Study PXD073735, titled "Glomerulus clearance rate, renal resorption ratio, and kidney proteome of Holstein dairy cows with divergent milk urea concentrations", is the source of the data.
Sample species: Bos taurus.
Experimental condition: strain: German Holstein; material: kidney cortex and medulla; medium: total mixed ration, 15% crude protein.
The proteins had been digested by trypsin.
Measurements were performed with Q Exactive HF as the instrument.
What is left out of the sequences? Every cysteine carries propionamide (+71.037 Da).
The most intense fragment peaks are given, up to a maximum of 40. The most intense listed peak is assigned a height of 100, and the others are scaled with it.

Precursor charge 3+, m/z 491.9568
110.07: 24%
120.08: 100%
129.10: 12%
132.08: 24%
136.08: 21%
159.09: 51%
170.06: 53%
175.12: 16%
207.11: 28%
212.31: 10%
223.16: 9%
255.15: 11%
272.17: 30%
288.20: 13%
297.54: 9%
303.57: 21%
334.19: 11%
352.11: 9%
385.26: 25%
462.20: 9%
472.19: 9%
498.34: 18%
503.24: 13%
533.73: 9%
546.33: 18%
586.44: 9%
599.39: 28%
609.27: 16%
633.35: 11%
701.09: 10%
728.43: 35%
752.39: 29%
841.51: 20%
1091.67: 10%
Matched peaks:
175.12: y1 +R
272.17: y2 +P
385.26: y3 +L
498.34: y4 +L
599.39: y5 +T
728.43: y6 +E
841.51: y7 +I
1091.67: y9 +HL
546.33: y9^2
633.35: b5
255.15: y2-17
334.19: PVH internal
110.07: immonium H
159.09: immonium W
Matches: {"WPVHLIETLLPR": 0.70, "WPVHLLETLLPR": 0.30}